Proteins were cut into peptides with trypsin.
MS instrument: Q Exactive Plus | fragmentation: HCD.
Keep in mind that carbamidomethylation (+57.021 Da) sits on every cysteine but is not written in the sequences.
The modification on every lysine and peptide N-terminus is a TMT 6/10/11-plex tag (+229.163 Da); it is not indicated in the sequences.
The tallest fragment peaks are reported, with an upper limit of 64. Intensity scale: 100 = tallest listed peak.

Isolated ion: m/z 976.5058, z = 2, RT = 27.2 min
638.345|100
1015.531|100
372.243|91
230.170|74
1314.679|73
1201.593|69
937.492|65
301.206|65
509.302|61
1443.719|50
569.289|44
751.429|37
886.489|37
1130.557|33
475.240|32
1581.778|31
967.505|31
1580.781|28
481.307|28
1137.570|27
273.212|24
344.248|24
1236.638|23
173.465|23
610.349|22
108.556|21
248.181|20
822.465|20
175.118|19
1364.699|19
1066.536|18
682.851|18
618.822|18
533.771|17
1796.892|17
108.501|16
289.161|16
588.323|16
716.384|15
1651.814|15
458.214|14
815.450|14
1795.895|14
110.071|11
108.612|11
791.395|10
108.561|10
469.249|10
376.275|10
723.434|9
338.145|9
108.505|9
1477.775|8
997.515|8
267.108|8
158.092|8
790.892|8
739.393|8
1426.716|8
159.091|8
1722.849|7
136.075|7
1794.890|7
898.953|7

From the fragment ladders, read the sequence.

The precursor appears at m/z 976.5058 with charge 2+; its neutral mass is 1950.997 Da.

Starting from water plus a proton (19.018), the y series reads from the C-terminus:
y1 175.118: +156.100 = R
y? 289.161: +114.043 = perhaps N, or G + G
y? 475.240: +186.079 = W
y? 588.323: +113.083 = L/I
y? 716.384: +128.061 = Q
y? 815.450: +99.066 = V
y? 886.489: +71.039 = A
y? 1015.531: +129.042 = E
y? 1130.557: +115.026 = D
y? 1201.593: +71.036 = A
y? 1314.679: +113.086 = L/I
y? 1443.719: +129.040 = E
y? 1580.781: +137.062 = H
y? 1651.814: +71.033 = A
MH+ minus the last y ion: 300.19 = A with the terminal +229.16

Series: b; read from: N-terminus; start: a proton (1.007):
b1 301.206: +300.199 = A with the terminal +229.16
b2 372.243: +71.037 = A
b3 509.302: +137.059 = H
b4 638.345: +129.043 = E
b5 751.429: +113.084 = L/I
b6 822.465: +71.036 = A
b7 937.492: +115.027 = D
b8 1066.536: +129.044 = E
b9 1137.570: +71.034 = A
b10 1236.638: +99.068 = V
b11 1364.699: +128.061 = Q
b12 1477.775: +113.076 = L/I

These steps get as far as AAHELADEAVQLW{114.043}R, leaving the gaps open. L is written for L/I.

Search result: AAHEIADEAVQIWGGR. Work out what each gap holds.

114.043: GG, 114.043 by calculation
Whole peptide: calculated 1951.011 Da, measured 1950.997.

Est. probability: 90%
Fragment annotation: b4 638.345, y9 1015.531, b2 372.243, cleaved tag 230.170, y12 1314.679, y11 1201.593, b7 937.492, b1 301.206, b3 509.302, y13 1443.719, b9^2 569.289, b5 751.429, y8 886.489, y10 1130.557, y4 475.240, y14 13C 1581.778, precursor-18^2 967.505, y14 1580.781, a3 481.307, b9 1137.570, a1 273.212, a2 344.248, b10 1236.638, a4 610.349, b6 822.465, y1 175.118, b11 1364.699, b8 1066.536, b11^2 682.851, b10^2 618.822, b8^2 533.771, y3 289.161, y5 588.323, y6 716.384, y15 1651.814, y4-17 458.214, y7 815.450, immonium H 110.071, y14^2 13C 791.395, a5 723.434, int. AHE 338.145, b12 1477.775, y9-18 997.515, int. HE 267.108, y1-17 158.092, y14^2 790.892, b12^2 739.393, immonium W 159.091